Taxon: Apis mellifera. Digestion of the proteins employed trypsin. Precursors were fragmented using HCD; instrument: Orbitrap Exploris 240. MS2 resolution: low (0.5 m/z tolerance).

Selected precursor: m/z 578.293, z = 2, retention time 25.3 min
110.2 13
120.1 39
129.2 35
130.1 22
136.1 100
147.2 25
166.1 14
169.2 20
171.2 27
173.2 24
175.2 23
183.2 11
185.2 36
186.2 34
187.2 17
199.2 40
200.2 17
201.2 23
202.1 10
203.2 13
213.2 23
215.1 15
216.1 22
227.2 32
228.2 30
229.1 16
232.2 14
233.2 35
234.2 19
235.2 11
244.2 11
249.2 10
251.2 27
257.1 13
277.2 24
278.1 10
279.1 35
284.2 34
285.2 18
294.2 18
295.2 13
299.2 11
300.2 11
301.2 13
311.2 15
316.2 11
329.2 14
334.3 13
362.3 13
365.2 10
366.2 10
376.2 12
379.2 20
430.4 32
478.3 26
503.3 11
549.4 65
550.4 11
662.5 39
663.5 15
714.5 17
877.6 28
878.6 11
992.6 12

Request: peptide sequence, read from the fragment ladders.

For precursor m/z 578.293 and charge 2+: neutral mass 1154.571 Da.

y series from the C-terminal end, starting value H2O + H+ (19.018):
y1 175.2: +156.2 = R
y2 232.2: +57.0 = G
y3 379.2: +147.0 = F
y4 478.3: +99.1 = V
y5 549.4: +71.1 = A
y6 662.5: +113.1 = L/I
y8 877.6: +215.1 = a gap consistent with K/Q + S, or N + T
y9 992.6: +115.0 = D
MH+ - last y ion: 163.0 = Y

Stepping through the b ions from the N-terminus, beginning from a proton (1.007):
b2 279.1: +278.1 = a gap consistent with D + Y, or F + M, or M + M(+15.99)
b3 366.2: +87.1 = S

Between the cleavages of b 366.2 and y 662.5, by the precursor mass: 127.9 = K/Q

Sequence matched: YDSQIAVFGR (theoretical mass 1154.572 Da). Telling L from I or K from Q takes more than these masses.

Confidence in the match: secure
Assignments: 175.2: y1 +R, 232.2: y2 +G, 379.2: y3 +F, 478.3: y4 +V, 549.4: y5 +A, 662.5: y6 +I, 877.6: y8 +SQ, 992.6: y9 +D, 279.1: b2 +YD, 366.2: b3 +S, 215.1: y2-NH3, 362.3: y3-NH3, 251.2: a2, 120.1: immonium F, 550.4: y5 iso1, 663.5: y6 iso1, 878.6: y8 iso1